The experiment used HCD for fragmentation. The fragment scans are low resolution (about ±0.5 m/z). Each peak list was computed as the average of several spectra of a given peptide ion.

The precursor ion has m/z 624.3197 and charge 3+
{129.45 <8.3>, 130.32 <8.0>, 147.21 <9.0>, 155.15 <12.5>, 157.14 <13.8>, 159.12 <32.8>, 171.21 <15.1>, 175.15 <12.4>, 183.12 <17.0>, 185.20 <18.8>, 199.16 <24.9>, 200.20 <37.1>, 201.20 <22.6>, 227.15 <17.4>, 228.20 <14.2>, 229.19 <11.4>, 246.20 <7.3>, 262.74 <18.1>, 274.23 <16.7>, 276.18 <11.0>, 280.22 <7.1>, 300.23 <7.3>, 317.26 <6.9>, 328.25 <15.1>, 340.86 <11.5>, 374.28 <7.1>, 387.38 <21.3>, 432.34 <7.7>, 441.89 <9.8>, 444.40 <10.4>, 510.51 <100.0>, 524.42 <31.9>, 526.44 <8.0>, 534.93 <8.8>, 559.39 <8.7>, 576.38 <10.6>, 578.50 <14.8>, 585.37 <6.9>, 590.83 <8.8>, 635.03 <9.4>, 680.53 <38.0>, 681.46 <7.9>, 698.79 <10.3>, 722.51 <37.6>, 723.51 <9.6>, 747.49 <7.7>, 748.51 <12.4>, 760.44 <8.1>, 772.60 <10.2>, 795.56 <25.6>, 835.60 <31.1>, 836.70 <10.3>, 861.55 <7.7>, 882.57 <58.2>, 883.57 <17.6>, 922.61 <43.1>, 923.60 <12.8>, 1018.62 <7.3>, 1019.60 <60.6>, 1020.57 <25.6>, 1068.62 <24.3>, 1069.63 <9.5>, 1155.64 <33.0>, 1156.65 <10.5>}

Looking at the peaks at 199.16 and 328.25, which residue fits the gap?
Measured gap 129.09 versus residue mass 129.04: a match to glutamate (E).

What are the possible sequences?
TPEFGALSWSDGVHIVR
Posterior probability: 99%

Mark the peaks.
y8 = 882.57, y6 = 680.53, y10 = 1155.64, immonium W = 159.12, y4 = 524.42, y7 = 795.56, b2 = 199.16, y9 = 1068.62, y3 = 387.38, y4²⁺ = 262.74, y8 iso1 = 883.57, y2 = 274.23, b3 = 328.25, a2 = 171.21, y10²⁺ = 578.50, y1-H2O = 157.14, y1 = 175.15, y6²⁺ = 340.86, y10 iso1 = 1156.65, y14²⁺ = 772.60, y8²⁺ = 441.89, y9 iso1 = 1069.63, y11²⁺ = 635.03, y9²⁺ = 534.93, y16³⁺ = 590.83, y6 iso1 = 681.46, a3 = 300.23, b6-H2O = 585.37

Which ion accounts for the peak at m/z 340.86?
The annotation at m/z 340.86 is y6²⁺, which stands for the last 6 residues (GVHIVR), charge 2+.